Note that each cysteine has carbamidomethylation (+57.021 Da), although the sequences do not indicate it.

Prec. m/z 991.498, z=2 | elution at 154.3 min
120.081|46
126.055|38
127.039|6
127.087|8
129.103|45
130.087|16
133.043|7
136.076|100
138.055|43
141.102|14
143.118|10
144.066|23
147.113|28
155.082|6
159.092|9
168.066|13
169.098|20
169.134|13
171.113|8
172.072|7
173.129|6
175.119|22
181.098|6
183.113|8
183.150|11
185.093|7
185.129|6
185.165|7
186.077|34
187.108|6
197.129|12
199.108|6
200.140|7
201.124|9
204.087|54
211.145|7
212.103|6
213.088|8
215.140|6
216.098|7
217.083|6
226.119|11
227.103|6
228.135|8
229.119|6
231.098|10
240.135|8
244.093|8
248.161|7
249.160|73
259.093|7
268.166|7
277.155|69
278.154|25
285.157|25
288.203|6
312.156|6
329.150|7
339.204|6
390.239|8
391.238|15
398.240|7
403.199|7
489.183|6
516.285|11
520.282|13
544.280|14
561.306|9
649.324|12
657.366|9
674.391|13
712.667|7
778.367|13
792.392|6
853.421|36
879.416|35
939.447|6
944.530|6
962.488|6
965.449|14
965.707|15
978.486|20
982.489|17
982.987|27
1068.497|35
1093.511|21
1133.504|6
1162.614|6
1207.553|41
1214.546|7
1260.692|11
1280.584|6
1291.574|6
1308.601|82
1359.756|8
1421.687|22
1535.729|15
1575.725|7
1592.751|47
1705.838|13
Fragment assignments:
129.10 y1-18
130.09 y1-17
136.08 imm(Y)
143.12 IG-28 internal
147.11 y1
171.11 IG internal
172.07 GN internal
173.13 VT-28 internal
183.11 VT-18 internal
197.13 LT-18 internal
200.14 NL-28 internal
201.12 VT internal
213.09 TE-18 internal
215.14 LT internal
216.10 TN internal
228.14 NL internal
231.10 TE internal
249.16 a2
259.09 EE internal
277.16 b2
278.15 y2
285.16 IGN internal
390.24 b3
391.24 y3
398.24 IGNL internal
489.18 TEEE internal
520.28 y4
544.28 b5-17
561.31 b5
649.32 y5
657.37 b6-17
674.39 b6
778.37 y6
853.42 y15^2
879.42 y7
978.49 y8
982.49 prec-18^2
982.99 prec-17^2
1093.51 y9
1207.55 y10
1291.57 y11-17
1308.60 y11
1421.69 y12
1535.73 y13
1575.73 y14-17
1592.75 y14
1705.84 y15
Candidates:
#1 LYIGNLTNDVTEEEIMK: 99%
Chemical formula: C86H140N20O31S | Calculated monoisotopic mass: 1980.9714 Da | Share of listed intensity explained: 60% | Backbone bonds with an ion: 15 of 16 | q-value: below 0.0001

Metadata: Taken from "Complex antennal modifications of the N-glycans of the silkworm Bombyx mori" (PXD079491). The biological source of the sample is Bombyx mori. Sample conditions: extract: HILIC glycopeptide enrichment, trypsin in-solution digest. The protein sample was treated with trypsin for digestion. Instrument and fragmentation method: Q Exactive HF, HCD.